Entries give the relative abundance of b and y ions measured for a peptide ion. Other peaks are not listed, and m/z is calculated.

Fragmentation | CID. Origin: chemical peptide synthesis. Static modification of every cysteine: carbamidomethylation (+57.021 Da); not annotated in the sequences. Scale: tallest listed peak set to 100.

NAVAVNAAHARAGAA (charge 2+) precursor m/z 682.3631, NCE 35
<pre>
• [637.839, 100%] b14 2+
• [602.321, 50%] b13 2+
• [653.348, 40%] y7
• [909.465, 33%] y10
• [589.823, 30%] y13 2+
• [1079.570, 22%] y12
• [625.342, 18%] y14 2+
• [516.289, 17%] y6
• [540.289, 16%] y12 2+
• [724.385, 13%] y8
• [1008.533, 13%] y11
• [538.291, 12%] b11 2+
• [285.156, 11%] b3
• [573.810, 11%] b12 2+
• [640.341, 11%] b7
• [795.422, 11%] y9
• [356.193, 10%] b4
• [445.252, 9%] y5
• [848.437, 9%] b9
• [569.304, 7%] b6
• [919.474, 7%] b10
• [455.261, 5%] b5
• [711.378, 5%] b8
• [1178.639, 4%] y13
• [424.722, 3%] b9 2+
• [504.770, 3%] y11 2+
• [1203.634, 3%] b13
• [398.215, 2%] y9 2+
• [460.241, 2%] b10 2+
• [1075.576, 2%] b11
• [1146.613, 2%] b12
• [327.178, 1%] y7 2+
</pre>

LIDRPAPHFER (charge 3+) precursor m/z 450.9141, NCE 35
<pre>
• [562.783, 100%] y9 2+
• [619.325, 48%] y10 2+
• [505.270, 40%] y8 2+
• [666.393, 27%] b6
• [588.289, 24%] y4
• [175.119, 20%] y1
• [343.174, 18%] y5 2+
• [382.227, 11%] b7 2+
• [427.219, 10%] y7 2+
• [227.175, 7%] b2
• [685.342, 7%] y5
• [304.162, 6%] y2
• [524.290, 6%] b9 2+
• [333.700, 5%] b6 2+
• [342.202, 5%] b3
• [294.648, 4%] y4 2+
• [498.303, 4%] b4
• [853.432, 4%] y7
• [298.182, 3%] b5 2+
• [595.356, 3%] b5
• [763.446, 3%] b7
• [378.693, 2%] y6 2+
• [226.119, 1%] y3 2+
</pre>

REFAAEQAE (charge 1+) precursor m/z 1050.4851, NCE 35
<pre>
• [704.336, 100%] b6
• [903.432, 66%] b8
• [832.395, 28%] b7
• [575.294, 18%] b5
• [504.257, 12%] b4
• [547.236, 11%] y5
• [476.199, 5%] y4
• [618.273, 4%] y6
• [433.219, 3%] b3
• [894.384, 2%] y8
</pre>

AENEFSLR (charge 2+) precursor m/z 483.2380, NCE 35
<pre>
• [765.389, 100%] y6
• [522.303, 63%] y4
• [375.235, 36%] y3
• [201.087, 35%] b2
• [383.198, 29%] y6 2+
• [444.173, 24%] b4
• [651.346, 21%] y5
• [591.241, 12%] b5
• [288.203, 9%] y2
• [315.130, 8%] b3
• [447.719, 7%] y7 2+
• [175.119, 6%] y1
• [678.273, 3%] b6
• [791.357, 2%] b7
</pre>

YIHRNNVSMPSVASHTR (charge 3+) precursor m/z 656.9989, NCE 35
<pre>
• [854.448, 100%] y8
• [427.728, 61%] y8 2+
• [493.248, 51%] y9 2+
• [558.274, 45%] b9 2+
• [1115.542, 33%] b9
• [571.295, 29%] y5
• [449.238, 27%] b7 2+
• [847.415, 21%] b15 2+
• [500.258, 17%] y4
• [757.395, 14%] y7
• [670.363, 13%] y6
• [1072.520, 13%] y10
• [735.370, 11%] b13 2+
• [985.488, 11%] y9
• [778.886, 9%] b14 2+
• [700.341, 8%] y13 2+
• [413.226, 7%] y3
• [606.801, 7%] b10 2+
• [570.315, 6%] b4
• [897.469, 6%] b7
• [399.704, 5%] b6 2+
• [536.764, 5%] y10 2+
• [984.501, 5%] b8
• [414.214, 4%] b3
• [276.167, 3%] y2
• [277.155, 2%] b2
• [285.661, 2%] b4 2+
• [586.298, 2%] y11 2+
• [643.320, 2%] y12 2+
• [684.358, 2%] b5
• [798.401, 2%] b6
• [250.632, 1%] y4 2+
• [286.151, 1%] y5 2+
• [335.685, 1%] y6 2+
• [342.682, 1%] b5 2+
• [379.201, 1%] y7 2+
• [650.317, 1%] b11 2+
• [903.463, 1%] y16 2+
</pre>

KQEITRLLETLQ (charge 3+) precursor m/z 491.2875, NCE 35
<pre>
• [663.393, 100%] b11 2+
• [606.851, 6%] b10 2+
• [147.076, 4%] y1
• [556.327, 3%] b9 2+
• [436.764, 2%] y7 2+
</pre>

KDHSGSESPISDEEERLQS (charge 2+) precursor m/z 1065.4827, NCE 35
<pre>
• [943.922, 100%] y17 2+
• [1012.961, 79%] b18 2+
• [1001.435, 63%] y18 2+
• [890.421, 41%] y7
• [1302.617, 41%] y11
• [1389.649, 32%] y12
• [1038.485, 25%] b10
• [1092.480, 22%] y9
• [1240.544, 21%] b12
• [632.336, 18%] y5
• [1662.745, 16%] y15
• [1749.777, 16%] y16
• [1005.448, 15%] y8
• [741.316, 14%] b7
• [761.379, 12%] y6
• [828.348, 12%] b8
• [948.932, 12%] b17 2+
• [892.390, 9%] b16 2+
• [1369.587, 9%] b13
• [503.294, 8%] y4
• [695.328, 8%] y12 2+
• [1498.629, 8%] b14
• [1627.672, 8%] b15
• [925.401, 6%] b9
• [546.744, 5%] y9 2+
• [831.876, 5%] y15 2+
• [1205.564, 5%] y10
• [1605.724, 5%] y14
• [468.220, 4%] b4
• [1125.517, 4%] b11
• [1518.692, 4%] y13
• [381.188, 3%] b3
• [525.242, 3%] b5
• [814.340, 3%] b15 2+
• [875.392, 3%] y16 2+
• [651.812, 2%] y11 2+
• [749.818, 2%] b14 2+
• [803.366, 2%] y14 2+
• [1886.836, 2%] y17
• [685.297, 1%] b13 2+
• [759.850, 1%] y13 2+
</pre>